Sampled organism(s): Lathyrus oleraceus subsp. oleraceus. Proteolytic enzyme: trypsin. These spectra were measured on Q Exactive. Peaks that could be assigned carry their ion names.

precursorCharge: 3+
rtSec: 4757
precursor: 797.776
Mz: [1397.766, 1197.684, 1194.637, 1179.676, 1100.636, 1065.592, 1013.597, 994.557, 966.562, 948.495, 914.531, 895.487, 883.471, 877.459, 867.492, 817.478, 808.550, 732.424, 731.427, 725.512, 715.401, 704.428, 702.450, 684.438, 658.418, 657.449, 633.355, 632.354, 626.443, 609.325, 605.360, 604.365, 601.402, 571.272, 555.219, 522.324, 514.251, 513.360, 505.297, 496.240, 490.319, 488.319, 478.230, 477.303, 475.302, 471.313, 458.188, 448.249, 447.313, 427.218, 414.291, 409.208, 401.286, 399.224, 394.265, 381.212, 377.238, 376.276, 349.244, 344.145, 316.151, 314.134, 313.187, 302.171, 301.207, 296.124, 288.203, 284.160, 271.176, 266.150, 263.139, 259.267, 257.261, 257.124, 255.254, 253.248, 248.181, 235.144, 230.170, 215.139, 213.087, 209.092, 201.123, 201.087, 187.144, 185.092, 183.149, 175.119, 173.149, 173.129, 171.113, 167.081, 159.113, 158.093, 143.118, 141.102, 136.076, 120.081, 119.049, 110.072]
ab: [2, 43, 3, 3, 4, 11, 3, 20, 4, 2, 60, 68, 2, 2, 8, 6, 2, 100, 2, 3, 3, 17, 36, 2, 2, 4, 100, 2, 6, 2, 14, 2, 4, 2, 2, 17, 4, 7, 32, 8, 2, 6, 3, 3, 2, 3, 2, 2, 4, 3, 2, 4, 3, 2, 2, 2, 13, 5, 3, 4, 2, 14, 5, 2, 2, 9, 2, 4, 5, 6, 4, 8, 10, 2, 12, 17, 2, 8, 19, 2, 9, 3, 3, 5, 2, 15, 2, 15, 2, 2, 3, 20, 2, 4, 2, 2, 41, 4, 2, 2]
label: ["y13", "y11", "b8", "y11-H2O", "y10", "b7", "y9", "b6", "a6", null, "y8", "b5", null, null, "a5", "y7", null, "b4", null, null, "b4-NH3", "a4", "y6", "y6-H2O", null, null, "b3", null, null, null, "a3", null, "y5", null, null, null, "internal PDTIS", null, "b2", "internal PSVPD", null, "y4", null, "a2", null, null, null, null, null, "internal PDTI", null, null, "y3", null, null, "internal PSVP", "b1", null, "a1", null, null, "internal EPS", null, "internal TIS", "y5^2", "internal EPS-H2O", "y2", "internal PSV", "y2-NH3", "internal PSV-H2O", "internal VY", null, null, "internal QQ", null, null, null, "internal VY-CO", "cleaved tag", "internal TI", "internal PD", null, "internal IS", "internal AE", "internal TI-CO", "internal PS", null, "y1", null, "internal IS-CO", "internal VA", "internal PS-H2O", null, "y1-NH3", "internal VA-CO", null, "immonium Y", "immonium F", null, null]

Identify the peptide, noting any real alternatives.
(+229.16)-FQQVYVAEPSVPDTISILR (very high)